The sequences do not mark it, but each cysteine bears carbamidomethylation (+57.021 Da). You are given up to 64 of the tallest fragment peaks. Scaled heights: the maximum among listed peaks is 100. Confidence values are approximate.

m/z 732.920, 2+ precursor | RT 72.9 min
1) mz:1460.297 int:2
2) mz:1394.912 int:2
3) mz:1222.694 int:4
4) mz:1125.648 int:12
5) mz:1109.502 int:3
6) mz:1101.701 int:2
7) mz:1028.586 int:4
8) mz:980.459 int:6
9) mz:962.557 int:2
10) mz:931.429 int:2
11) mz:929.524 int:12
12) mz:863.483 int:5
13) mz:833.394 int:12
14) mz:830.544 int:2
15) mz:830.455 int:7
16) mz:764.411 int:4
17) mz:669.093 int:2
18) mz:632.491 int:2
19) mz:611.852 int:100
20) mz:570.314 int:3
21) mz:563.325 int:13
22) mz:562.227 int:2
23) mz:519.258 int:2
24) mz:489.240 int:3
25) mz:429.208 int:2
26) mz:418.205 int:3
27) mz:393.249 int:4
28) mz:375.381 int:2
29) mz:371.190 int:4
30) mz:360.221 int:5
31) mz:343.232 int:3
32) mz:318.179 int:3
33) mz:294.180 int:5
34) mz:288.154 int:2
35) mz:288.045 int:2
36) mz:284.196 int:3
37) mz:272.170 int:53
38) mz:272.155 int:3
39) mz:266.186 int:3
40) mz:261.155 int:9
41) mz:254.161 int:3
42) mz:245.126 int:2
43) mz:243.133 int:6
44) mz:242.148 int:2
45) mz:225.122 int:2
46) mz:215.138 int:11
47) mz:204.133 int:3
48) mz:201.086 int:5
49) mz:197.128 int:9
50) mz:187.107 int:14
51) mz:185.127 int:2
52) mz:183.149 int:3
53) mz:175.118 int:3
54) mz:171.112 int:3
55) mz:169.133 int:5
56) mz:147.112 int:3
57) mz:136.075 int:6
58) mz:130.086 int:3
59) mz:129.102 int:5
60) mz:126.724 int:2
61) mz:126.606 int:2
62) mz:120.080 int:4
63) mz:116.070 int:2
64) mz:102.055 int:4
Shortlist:
- ELPPVVEELVVGGK 99%
Formula: C67H113N15O21 | Theoretical neutral mass: 1463.8235 Da | Matched intensity: 58% | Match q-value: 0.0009 | Measured neutral mass: 1463.825 Da | Residues whose order the peaks leave open: E1-L2, E8-V10
Identified fragments:
m/z 611.85: y12++
m/z 187.11: y2-NH3
m/z 563.33: y11++
m/z 1125.65: y11
m/z 929.52: y9
m/z 215.14: a2
m/z 261.16: y3
m/z 197.13: internal PV
m/z 830.46: y8
m/z 243.13: b2
m/z 294.18: internal PPV
m/z 360.22: y4
m/z 129.10: y1-H2O
m/z 169.13: internal PV-CO
m/z 102.06: a1
m/z 764.41: b7
m/z 1028.59: y10
m/z 393.25: internal PPVV
m/z 1222.69: y12
m/z 147.11: y1
m/z 204.13: y2
m/z 130.09: y1-NH3
m/z 225.12: b2-H2O

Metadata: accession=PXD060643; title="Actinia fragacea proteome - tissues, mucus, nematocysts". Material from Actinia fragacea was analysed. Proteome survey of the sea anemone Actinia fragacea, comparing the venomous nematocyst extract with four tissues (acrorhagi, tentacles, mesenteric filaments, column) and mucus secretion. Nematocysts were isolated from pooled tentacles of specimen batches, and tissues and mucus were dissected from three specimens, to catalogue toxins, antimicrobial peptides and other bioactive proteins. The sample: extract: SDT buffer protein extract, trypsin digest. The peptides come from proteins digested with trypsin. Recorded on Q Exactive HF.